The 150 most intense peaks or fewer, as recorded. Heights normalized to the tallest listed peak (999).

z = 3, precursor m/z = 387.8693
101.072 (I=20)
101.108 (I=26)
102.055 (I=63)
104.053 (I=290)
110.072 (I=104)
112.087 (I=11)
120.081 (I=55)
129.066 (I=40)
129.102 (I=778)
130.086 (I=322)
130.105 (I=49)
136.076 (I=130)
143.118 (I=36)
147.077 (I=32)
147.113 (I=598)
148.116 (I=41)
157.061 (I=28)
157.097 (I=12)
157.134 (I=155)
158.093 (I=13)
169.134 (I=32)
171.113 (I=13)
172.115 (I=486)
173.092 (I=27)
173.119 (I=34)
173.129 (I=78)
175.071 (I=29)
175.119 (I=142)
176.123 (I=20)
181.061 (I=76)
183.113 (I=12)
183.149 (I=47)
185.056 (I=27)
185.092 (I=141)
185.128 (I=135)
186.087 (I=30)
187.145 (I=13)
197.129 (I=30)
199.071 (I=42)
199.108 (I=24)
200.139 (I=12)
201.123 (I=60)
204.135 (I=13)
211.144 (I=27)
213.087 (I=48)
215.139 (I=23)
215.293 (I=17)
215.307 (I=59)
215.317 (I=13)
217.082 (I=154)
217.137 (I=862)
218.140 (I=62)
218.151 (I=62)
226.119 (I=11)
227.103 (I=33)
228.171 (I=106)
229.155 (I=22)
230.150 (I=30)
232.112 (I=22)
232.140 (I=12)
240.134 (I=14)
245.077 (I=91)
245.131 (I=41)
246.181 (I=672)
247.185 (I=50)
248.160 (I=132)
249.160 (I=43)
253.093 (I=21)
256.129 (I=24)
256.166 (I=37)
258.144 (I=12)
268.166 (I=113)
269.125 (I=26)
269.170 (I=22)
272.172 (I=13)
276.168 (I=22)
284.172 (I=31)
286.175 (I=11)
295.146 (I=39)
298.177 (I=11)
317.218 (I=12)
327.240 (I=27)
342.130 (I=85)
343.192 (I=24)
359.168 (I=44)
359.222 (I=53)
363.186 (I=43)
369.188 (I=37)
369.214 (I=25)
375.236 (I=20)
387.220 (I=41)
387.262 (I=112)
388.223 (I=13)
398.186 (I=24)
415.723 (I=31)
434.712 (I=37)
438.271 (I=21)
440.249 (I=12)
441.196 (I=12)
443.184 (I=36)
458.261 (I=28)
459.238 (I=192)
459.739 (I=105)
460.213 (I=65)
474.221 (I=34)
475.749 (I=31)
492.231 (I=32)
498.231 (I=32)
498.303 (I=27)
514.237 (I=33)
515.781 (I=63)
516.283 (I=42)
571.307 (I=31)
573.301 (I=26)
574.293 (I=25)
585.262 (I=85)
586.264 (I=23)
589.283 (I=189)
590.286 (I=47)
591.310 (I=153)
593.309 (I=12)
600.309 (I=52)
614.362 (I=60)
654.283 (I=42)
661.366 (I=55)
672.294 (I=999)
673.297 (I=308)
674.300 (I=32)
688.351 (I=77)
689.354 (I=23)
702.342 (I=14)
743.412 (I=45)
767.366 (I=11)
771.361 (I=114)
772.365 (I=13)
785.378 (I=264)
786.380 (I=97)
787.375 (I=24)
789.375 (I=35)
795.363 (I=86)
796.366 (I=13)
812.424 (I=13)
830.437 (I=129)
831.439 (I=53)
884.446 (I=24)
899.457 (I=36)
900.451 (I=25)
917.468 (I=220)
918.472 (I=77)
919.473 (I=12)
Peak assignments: 147.113 (y(1)), 246.181 (y(2)), 458.261 (y(4)), 614.362 (y(5)), 743.412 (y(6)), 830.437 (y(7)), 415.723 (y(7) 2+), 917.468 (y(8)), 459.238 (y(8) 2+), 515.781 (y(9) 2+), 245.131 (b(2)), 129.102 (y(1)-H2O), 130.086 (y(1)-NH3), 228.171 (y(2)-H2O), 229.155 (y(2)-NH3), 440.249 (y(4)-H2O), 812.424 (y(7)-H2O), 899.457 (y(8)-H2O), 217.137 (a(2)), 369.188 (RPD internal), 460.213 (SSER internal), 498.231 (ERPD internal), 101.108 (imm. K), 102.055 (imm. E), 104.053 (imm. M), 112.087 (imm. R-NH3), 130.105 (y(1)-H2O isotope), 148.116 (y(1) isotope), 218.140 (a(2) isotope), 247.185 (y(2) isotope), 459.739 (y(8) 2+ isotope), 516.283 (y(9) 2+ isotope), 831.439 (y(7) isotope), 918.472 (y(8) isotope), 919.473 (y(8) 2nd isotope)
Top hit: MISSERPDVK (almost certain)
Modifications: none | Explained intensity: 43%

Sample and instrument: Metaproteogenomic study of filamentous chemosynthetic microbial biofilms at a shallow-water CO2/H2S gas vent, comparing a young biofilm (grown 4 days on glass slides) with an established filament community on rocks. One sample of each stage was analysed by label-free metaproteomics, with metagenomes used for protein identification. Experimental condition: organism: microbial mat metagenome (Epsilon- and Gammaproteobacteria); material: filamentous microbial biofilm; setting: shallow-water marine gas vent, about 3 m depth; extract: total protein, Laemmli buffer and urea, in-gel trypsin digest; method: label-free nanoLC-MS/MS, C18, Q Exactive HF, data-dependent acquisition. Digestion was done with trypsin.